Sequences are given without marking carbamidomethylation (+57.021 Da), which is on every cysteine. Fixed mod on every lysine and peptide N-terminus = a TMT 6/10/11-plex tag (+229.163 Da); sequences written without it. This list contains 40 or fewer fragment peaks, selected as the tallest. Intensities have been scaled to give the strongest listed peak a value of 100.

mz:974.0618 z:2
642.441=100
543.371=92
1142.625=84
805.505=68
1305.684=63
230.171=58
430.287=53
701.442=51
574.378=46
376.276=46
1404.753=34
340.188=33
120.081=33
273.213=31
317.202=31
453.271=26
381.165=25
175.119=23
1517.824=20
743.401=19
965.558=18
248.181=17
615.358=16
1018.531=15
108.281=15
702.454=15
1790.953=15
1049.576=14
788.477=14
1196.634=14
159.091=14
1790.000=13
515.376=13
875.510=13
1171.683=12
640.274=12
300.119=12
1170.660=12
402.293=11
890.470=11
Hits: {"SLLVYPTLSEALQQR": "confident, 99%"}
Formula: C85[13C]4H148N21[15N]O26
Precursor mass error: +2.6 ppm
Share of listed intensity explained: 56%
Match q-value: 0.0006
Specificity: one end was not made by the enzyme
Residues whose order the peaks leave open: P6-E10, A11-Q14
Assigned peaks: 175.119 is y1, 230.171 is whole tag, 317.202 is b1, 402.293 is a2, 430.287 is b2, 515.376 is a3, 543.371 is b3, 615.358 is y5, 642.441 is b4, 805.505 is b5, 965.558 is precursor-NH3++, 1142.625 is y10, 1305.684 is y11, 1404.753 is y12, 1517.824 is y13

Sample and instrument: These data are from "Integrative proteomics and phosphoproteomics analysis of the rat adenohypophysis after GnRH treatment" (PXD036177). The biological source of the sample is Rattus norvegicus. Recorded for this sample: material: adenohypophysis; multiplexed conditions: negative control and GnRH (gonadorelin) treated. Proteolysis was carried out with trypsin. The peptide ions were fragmented by HCD; the mass spectrometer was Q Exactive HF.